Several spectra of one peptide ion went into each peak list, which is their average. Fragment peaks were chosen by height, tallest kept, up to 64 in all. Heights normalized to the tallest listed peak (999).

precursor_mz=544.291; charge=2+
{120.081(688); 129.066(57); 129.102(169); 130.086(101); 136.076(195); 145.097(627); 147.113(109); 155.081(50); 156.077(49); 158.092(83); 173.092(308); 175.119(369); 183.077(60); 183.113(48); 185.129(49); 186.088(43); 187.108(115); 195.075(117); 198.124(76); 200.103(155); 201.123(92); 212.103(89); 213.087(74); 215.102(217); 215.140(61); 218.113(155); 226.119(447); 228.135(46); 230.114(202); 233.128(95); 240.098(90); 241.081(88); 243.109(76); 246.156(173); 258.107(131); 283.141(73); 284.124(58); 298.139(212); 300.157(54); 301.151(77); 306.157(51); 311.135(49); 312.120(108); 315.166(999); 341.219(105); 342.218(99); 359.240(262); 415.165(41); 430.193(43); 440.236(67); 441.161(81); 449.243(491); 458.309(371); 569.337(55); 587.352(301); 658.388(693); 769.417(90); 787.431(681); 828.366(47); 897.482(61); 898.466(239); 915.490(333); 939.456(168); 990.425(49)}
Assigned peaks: {"658.388": "y6", "787.431": "y7", "145.097": "a2", "449.243": "y8-H2O^2", "458.309": "y4", "175.119": "y1", "915.490": "y8", "173.092": "b2", "587.352": "y5", "359.240": "y3", "898.466": "y8-NH3", "230.114": "int QE-CO", "246.156": "y2", "200.103": "int AQ", "258.107": "int QE", "240.098": "int QE-H2O", "769.417": "y7-H2O", "158.092": "y1-NH3", "301.151": "b3", "283.141": "b3-H2O", "897.482": "y8-H2O", "284.124": "b3-NH3", "569.337": "y5-H2O", "300.157": "int AEV", "155.081": "b2-H2O", "185.129": "int LA", "430.193": "b4"}
Interpretation: TAQEAEVLAR (confidence 99%)
PTMs: none; Molecular formula: C45H78N14O17; Matched intensity: 53%; Cleavages seen: 8 of 9

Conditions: Organism: Escherichia coli. Peptides were fragmented with HCD.